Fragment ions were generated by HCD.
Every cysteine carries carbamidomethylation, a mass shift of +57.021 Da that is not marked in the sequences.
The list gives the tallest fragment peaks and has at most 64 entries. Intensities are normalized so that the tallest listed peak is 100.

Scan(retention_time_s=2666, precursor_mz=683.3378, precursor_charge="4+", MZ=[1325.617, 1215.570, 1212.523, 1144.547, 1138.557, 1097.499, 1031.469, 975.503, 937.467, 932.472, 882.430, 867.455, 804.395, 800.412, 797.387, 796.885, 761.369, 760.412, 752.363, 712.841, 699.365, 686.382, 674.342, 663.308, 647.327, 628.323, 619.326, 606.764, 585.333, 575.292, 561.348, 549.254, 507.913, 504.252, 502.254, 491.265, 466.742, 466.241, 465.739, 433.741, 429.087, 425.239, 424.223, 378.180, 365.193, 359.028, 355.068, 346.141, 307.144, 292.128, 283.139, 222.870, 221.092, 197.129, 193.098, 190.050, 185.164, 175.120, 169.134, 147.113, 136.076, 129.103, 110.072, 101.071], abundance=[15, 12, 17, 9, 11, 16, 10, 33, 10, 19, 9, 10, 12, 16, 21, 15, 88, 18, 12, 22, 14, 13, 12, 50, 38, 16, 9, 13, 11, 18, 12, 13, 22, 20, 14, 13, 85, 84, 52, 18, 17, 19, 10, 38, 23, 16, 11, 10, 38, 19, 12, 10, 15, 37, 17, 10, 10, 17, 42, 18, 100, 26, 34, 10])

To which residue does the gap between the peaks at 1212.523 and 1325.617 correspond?
Here the gap is 113.094, a match for leucine or isoleucine (L/I) with its residue mass of 113.084.

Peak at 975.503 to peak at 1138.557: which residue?
Between the peaks lies a gap of 163.054, matching tyrosine (Y), for which the residue mass is 163.063.

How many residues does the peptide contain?
Number of residues: 25.

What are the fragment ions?
147.113 = y1 +K | 307.144 = y2 +C | 378.180 = y3 +A | 491.265 = y4 +I | 628.323 = y5 +H | 699.365 = y6 +A | 800.412 = y7 +T | 937.467 = y8 +H | 1097.499 = y9 +C | 549.254 = y9²⁺ | 1212.523 = y10 +D | 606.764 = y10²⁺ | 1325.617 = y11 +L | 663.308 = y11²⁺ | 712.841 = y12²⁺ +V | 761.369 = y13²⁺ +P | 507.913 = y13³⁺ | 796.885 = y14²⁺ +A | 365.193 = b3 +LNH | 647.327 = b6 +PGQ | 760.412 = b7 +I | 424.223 = b8²⁺ +S | 975.503 = b10 +AG | 1138.557 = b11 +Y | 129.103 = y1-H2O | 752.363 = y13-H2O²⁺ | 169.134 = internal PV-CO | 193.098 = internal GY-CO | 197.129 = internal PV | 221.092 = internal GY | 283.139 = internal PGQ | 292.128 = internal AGY | 425.239 = internal PVLD | 101.071 = imm Q | 110.072 = imm H | 136.076 = imm Y | 797.387 = y14²⁺ M+1

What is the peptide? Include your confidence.
LNHPGQISAGYAPVLDCHTAHIACK (near certain)

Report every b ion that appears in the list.
b3, b6, b7, b8, b10 and b11.

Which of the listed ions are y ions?
y1, y2, y3, y4, y5, y6, y7, y8, y9, y10, y11, y12, y13 and y14.